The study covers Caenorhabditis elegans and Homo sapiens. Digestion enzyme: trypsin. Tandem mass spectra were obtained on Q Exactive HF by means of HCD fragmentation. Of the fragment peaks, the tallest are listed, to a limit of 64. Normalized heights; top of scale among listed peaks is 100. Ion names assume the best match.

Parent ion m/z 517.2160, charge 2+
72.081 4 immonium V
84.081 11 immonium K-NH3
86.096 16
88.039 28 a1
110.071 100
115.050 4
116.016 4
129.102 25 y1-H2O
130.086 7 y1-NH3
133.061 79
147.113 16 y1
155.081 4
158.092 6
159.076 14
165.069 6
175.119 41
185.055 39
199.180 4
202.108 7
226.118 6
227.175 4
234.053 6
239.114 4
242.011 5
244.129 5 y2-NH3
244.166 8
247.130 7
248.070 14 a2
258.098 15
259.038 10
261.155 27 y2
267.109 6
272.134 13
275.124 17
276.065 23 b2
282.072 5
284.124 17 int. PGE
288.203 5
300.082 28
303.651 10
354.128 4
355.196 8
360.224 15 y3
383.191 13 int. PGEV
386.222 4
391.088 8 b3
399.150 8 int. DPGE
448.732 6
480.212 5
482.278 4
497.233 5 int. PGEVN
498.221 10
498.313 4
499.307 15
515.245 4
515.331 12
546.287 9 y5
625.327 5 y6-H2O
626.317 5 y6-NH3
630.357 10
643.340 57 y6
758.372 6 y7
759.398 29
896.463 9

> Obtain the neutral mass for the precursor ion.
Take the m/z, subtract 1.00728, multiply what remains by 2, and you get 1032.417 Da.

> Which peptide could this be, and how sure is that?
DC[Carbamidomethyl]DPGEVNK 0.99
Likely also present: HHEDNLLR, 2+, precursor 517.26. Ions: y1 175.119, b2 275.124, y2 288.203, y4 515.331, y5 630.357, y6 759.398, y7 896.463